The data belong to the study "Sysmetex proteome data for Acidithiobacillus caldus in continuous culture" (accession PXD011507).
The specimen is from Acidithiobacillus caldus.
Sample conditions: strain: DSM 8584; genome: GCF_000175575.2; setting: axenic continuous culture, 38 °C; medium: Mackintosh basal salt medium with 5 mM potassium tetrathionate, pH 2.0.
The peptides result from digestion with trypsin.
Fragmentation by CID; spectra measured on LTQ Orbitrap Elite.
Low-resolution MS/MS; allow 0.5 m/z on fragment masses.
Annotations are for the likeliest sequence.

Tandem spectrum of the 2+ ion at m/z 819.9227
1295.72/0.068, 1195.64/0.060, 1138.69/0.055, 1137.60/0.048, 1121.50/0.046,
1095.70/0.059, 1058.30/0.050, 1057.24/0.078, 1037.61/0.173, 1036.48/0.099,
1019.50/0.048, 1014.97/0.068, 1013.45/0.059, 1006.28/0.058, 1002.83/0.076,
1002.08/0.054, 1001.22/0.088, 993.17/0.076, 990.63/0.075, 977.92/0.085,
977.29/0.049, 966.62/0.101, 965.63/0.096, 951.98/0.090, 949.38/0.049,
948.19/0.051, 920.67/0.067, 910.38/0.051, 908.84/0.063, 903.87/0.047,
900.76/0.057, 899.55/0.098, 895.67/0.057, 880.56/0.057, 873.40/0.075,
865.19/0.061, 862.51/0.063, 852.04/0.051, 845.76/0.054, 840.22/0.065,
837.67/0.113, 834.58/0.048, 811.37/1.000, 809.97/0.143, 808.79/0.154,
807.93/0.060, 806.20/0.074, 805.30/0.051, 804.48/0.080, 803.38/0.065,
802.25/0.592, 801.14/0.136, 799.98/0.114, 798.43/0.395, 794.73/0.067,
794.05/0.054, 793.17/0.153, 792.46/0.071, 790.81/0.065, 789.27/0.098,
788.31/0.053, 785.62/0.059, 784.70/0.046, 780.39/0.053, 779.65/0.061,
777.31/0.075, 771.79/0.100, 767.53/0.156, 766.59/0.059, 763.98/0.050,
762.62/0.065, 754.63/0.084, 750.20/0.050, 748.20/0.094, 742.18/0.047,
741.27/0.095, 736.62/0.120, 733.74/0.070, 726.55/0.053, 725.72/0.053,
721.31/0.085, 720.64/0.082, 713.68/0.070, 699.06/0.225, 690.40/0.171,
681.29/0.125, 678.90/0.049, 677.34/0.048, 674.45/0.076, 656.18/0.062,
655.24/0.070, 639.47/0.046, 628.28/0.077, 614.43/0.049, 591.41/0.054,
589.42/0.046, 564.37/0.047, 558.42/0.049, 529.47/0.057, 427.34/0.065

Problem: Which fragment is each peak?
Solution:
* 589.42 = y5
* 736.62 = y6 +F
* 837.67 = y7 +T
* 965.63 = y8 +Q
* 1036.48 = y9 +A
* 1137.60 = y10 +T
* 1295.72 = y12 +TG
* 699.06 = y13^2 +T
* 674.45 = b7
* 802.25 = b8 +Q
* 754.63 = y14-H2O^2
* 427.34 = b4-H2O
* 811.37 = precursor-H2O^2
* 803.38 = b8 iso1

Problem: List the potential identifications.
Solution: IETTGTAQTFAELEK
Probability: 90%

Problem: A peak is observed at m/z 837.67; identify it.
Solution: The ion at m/z 837.67 is y7, corresponding to the last 7 residues (TFAELEK), charge 1+.

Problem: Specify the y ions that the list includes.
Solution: y5, y6, y7, y8, y9, y10, y12 and y13.